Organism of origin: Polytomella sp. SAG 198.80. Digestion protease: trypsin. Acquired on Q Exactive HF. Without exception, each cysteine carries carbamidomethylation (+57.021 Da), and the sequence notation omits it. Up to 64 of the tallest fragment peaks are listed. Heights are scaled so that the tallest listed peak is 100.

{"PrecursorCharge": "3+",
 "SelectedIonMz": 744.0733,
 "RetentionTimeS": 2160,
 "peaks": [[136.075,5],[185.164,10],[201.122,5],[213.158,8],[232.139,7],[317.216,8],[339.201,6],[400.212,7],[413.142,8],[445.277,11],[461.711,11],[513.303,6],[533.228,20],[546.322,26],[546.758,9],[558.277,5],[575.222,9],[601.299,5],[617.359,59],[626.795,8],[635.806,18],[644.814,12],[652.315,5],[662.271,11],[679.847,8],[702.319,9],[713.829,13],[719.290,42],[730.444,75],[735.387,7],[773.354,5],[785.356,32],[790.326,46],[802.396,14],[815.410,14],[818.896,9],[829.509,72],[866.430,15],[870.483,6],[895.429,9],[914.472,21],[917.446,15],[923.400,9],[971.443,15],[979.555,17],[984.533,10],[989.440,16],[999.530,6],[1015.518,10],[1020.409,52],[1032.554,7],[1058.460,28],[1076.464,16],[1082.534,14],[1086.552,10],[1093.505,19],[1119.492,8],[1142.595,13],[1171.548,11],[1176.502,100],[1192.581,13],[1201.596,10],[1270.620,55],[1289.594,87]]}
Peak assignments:
a2	185.164
y2-NH3	201.122
b2	213.158
y3	317.216
y5	445.277
y6	546.322
b5	558.277
b11 2+	601.299
y7	617.359
b12-H2O 2+	635.806
b12 2+	644.814
y8	730.444
b7	815.410
y9	829.509
b8	914.472
b9	1015.518
b10	1086.552
b11	1201.596
b12-H2O	1270.620
Best candidate: VLTDEKEVTADSIVIATGAVAK - almost certain, 99%
Intensity explained: 36%
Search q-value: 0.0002
Protein match: Thioredoxin reductase (PPAR00522_LOCUS14287, A0A7S0V3V0)
Neutral mass: 2229.198 Da
Likely co-fragmented peptide: QWDYPLHLGVTEAGEGEDGR, 3+, precursor 743.67. Ions: y2 232.139, y5 533.228, y6 662.271, y7 719.290, y8 790.326, y11 1119.492, y12 1176.502, y13 1289.594